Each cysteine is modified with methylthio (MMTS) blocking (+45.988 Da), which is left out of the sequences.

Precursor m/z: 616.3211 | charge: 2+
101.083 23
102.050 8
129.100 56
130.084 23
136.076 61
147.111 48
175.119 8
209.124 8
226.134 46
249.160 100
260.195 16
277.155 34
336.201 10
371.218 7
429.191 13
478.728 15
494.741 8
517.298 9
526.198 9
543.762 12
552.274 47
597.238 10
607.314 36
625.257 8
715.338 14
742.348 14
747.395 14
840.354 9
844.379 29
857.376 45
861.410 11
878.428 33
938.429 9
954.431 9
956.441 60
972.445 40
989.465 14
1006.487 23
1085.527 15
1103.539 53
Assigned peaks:
y(1)-NH3: 130.084
y(1): 147.111
y(2): 260.195
b(3)-H2O: 336.201
y(8)-H2O 2+: 494.741
y(4): 517.298
y(9)-NH3 2+: 543.762
y(9) 2+: 552.274
parent-H2O 2+: 607.314
b(6): 715.338
y(6): 747.395
b(7): 844.379
y(7)-NH3: 861.410
y(7): 878.428
b(8)-H2O: 954.431
b(8): 972.445
y(8)-NH3: 989.465
y(8): 1006.487
b(9): 1085.527
y(9): 1103.539
Top hit: KPQMTEEQIK
Chance of being right: 99%
Modified residues: none
Formula: C52H90N14O18S
Theoretical neutral mass: 1230.6278 Da
Mass error: -0.1 ppm
Matched intensity: 46%
Cleavages seen: 8 of 9
Source protein: Albumin (ALB, P19121)
Residues: 564-573
Protein's organism: Gallus gallus
Measured neutral mass: 1230.628 Da
Order not shown by the fragments: T5-E6

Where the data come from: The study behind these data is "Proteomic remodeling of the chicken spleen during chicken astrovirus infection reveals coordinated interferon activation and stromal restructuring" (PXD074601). Species: Gallus gallus. The sample: strain: specific-pathogen-free White Leghorn; material: spleen; time: 4 days post-infection. Proteins were subjected to digestion with trypsin. Source instrument: Q Exactive.